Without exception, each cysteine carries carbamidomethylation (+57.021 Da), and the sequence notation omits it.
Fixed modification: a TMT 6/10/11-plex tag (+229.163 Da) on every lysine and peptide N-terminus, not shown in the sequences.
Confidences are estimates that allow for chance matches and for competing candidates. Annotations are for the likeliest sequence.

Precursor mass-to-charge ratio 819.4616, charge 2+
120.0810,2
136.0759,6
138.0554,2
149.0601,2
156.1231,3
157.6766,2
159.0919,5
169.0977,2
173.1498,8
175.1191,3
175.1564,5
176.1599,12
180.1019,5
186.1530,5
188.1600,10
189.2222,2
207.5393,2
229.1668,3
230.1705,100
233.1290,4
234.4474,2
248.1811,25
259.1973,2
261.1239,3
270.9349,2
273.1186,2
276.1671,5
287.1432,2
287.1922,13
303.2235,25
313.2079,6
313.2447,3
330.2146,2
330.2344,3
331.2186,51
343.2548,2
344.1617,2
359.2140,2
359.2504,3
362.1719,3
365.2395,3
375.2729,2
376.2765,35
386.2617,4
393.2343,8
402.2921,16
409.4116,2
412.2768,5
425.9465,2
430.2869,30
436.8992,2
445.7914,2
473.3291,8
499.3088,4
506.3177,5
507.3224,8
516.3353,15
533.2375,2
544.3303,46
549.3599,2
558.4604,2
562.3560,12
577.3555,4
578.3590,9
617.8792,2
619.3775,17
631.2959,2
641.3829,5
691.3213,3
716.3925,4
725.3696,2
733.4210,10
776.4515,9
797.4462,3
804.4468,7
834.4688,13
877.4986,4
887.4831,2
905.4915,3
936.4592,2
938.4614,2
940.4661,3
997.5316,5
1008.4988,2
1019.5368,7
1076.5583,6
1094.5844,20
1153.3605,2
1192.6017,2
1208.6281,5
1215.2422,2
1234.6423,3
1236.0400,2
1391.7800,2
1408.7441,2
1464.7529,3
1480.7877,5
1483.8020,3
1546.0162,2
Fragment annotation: 376.2765: y1 | 562.3560: y2 | 619.3775: y3 | 733.4210: y4 | 834.4688: y5 | 997.5316: y6 | 1094.5844: y7 | 1208.6281: y8 | 331.2186: b1 | 430.2869: b2 | 544.3303: b3 | 641.3829: b4 | 804.4468: b5 | 905.4915: b6 | 1019.5368: b7 | 1076.5583: b8 | 359.2504: y1-NH3 | 716.3925: y4-NH3 | 412.2768: b2-H2O | 887.4831: b6-H2O | 303.2235: a1 | 402.2921: a2 | 516.3353: a3 | 776.4515: a5 | 877.4986: a6 | 233.1290: internal-PY-CO | 261.1239: internal-PY | 273.1186: internal-TNG | 344.1617: internal-PYT-H2O | 362.1719: internal-PYT | 533.2375: internal-PYTNG | 136.0759: immonium Y | 159.0919: immonium W | 230.1705: intact tag
Interpretation: TVNPYTNGWK (confidence 0.99)
PTMs: only the fixed ones
Chemical formula: C70[13C]8H118N16[15N]2O20
Calculated mass: 1636.8979 Da
Precursor mass error: +6.6 ppm
Share of listed intensity explained: 66%
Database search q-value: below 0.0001
Organism: Mus musculus
Precursor neutral mass: 1636.909 Da
Order not fixed by the main ion series: none

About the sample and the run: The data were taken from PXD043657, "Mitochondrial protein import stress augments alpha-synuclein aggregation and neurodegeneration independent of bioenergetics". The sample derives from Mus musculus. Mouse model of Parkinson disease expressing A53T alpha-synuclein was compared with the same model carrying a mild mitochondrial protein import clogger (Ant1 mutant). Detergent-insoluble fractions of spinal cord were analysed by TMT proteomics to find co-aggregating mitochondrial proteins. The sample: material: spinal cord, Triton X-100 insoluble fraction; extract: 0.5% Triton X-100 insoluble fraction. The protease here was trypsin. MS used: Orbitrap Fusion Lumos.